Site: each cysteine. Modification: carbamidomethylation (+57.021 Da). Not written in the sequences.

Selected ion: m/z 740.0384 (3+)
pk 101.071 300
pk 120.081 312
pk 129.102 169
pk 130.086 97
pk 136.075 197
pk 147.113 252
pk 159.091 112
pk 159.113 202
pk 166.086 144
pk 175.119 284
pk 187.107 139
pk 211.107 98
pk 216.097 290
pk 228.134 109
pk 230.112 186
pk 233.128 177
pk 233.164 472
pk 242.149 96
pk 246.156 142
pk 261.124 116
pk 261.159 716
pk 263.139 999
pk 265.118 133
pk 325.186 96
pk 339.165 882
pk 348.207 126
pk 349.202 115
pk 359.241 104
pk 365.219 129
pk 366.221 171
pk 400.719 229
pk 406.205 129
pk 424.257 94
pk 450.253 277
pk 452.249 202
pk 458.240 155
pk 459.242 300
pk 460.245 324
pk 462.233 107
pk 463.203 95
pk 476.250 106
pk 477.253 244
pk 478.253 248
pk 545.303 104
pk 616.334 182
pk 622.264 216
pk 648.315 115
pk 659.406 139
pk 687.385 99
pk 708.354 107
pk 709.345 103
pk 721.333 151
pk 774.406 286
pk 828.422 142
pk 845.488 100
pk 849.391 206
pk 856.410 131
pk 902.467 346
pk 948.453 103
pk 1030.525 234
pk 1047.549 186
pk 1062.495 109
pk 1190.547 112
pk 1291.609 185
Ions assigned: 147.11 y1 +K | 462.23 y3 +WE | 622.26 y4 +C | 721.33 y5 +V | 849.39 y6 +Q | 948.45 y7 +V | 1062.50 y8 +N | 1291.61 y11 +TGA | 261.12 b2 +PY | 828.42 b7 | 129.10 y1-H2O | 130.09 y1-NH3 | 406.21 b7-NH3(2+) | 233.13 a2 | 101.07 immonium Q | 136.08 immonium Y | 159.09 immonium W
Proposed peptide: PYDKPNIVTGANVQVCWEK
How sure: 99%
Next best: none in contention
Modifications: only the fixed ones
Molecular formula: C99H152N26O30S
Explained intensity: 21%
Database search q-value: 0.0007
Neutral mass: 2217.093 Da

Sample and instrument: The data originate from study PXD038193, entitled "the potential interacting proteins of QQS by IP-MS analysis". The analysed material came from Arabidopsis thaliana. The proteins were cleaved with trypsin. Which instrument and fragmentation? LTQ and HCD.